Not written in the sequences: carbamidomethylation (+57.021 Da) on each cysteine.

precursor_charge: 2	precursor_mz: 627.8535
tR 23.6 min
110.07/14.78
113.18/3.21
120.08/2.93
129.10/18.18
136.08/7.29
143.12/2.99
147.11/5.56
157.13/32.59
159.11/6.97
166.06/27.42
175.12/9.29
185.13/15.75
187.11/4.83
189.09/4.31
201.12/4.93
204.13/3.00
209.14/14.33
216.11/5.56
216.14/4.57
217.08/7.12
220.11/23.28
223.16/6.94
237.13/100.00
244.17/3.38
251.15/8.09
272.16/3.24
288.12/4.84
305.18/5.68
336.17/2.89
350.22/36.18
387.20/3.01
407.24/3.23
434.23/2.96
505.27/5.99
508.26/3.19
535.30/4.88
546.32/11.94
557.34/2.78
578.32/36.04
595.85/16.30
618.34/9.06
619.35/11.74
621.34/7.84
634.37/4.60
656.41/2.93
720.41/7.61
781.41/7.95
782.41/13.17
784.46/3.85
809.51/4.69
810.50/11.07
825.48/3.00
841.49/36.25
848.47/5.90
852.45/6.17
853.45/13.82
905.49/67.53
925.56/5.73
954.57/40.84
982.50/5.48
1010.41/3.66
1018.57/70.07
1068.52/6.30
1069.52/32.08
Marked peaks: 175.12: y1 +R | 508.26: y4 +M[Oxidation]SV | 621.34: y5 +I | 720.41: y6 +V | 848.47: y7 +Q | 905.49: y8 +G | 1018.57: y9 +I | 578.32: y10++ +H | 237.13: b2 +VH | 350.22: b3 +I | 407.24: b4 +G | 535.30: b5 +Q | 634.37: b6 +V | 557.34: y5-CH4SO | 656.41: y6-CH4SO | 841.49: y8-CH4SO | 954.57: y9-CH4SO | 546.32: y10-CH4SO++ | 209.14: a2 | 595.85: precursor-CH4SO++ | 159.11: internal SV-CO | 187.11: internal SV | 223.16: internal HI-CO | 251.15: internal HI | 110.07: immonium H
Leading candidate: VHIGQVIM[Oxidation]SVR
Estimated confidence: very high, 99%
Theoretical neutral mass: 1253.6914 Da; Precursor mass error: +0.8 ppm; Share of listed intensity explained: 61%; Bonds covered: 8 of 10; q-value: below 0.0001; Measured neutral mass: 1253.692 Da; Residues the ladder does not order: M8-V10

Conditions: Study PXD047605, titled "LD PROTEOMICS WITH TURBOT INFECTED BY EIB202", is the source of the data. Sample species: Scophthalmus maximus. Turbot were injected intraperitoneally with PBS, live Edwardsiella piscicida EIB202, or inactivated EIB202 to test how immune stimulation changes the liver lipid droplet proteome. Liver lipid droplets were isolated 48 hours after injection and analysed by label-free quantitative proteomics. Experimental condition: material: liver lipid droplets; time: 48 hours post-injection; treatment: PBS injection (control). The protease used was trypsin. These are HCD spectra acquired on Q Exactive HF.